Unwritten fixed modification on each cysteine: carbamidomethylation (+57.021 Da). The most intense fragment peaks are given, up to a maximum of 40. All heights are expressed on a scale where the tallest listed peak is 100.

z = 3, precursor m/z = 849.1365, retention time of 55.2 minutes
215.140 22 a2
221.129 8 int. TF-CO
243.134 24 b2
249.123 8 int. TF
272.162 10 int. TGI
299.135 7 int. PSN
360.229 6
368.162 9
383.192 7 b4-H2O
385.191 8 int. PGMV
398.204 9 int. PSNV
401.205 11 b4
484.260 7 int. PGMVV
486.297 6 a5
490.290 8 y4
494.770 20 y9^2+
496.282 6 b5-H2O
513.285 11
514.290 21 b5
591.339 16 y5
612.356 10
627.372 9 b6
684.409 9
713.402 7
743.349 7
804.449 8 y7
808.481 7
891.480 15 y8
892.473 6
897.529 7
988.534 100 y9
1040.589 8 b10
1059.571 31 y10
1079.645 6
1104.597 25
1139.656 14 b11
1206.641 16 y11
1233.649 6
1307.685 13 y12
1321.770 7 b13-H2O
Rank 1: IETGIIKPGMVVTFAPSNVTTE[Methyl]VK, strong
PTMs: methylation on E22 | Calculated mass: 2544.3873 Da | Mass error: +0.1 ppm | Explained intensity: 78% | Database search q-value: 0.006

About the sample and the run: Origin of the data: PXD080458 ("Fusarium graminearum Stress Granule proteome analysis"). organism=Fusarium graminearum. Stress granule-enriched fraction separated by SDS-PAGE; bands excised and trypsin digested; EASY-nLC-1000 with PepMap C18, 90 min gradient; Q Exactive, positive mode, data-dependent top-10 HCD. Sample details: extract: stress granule-enriched fraction. The enzyme used for digestion was trypsin. The instrument was Q Exactive.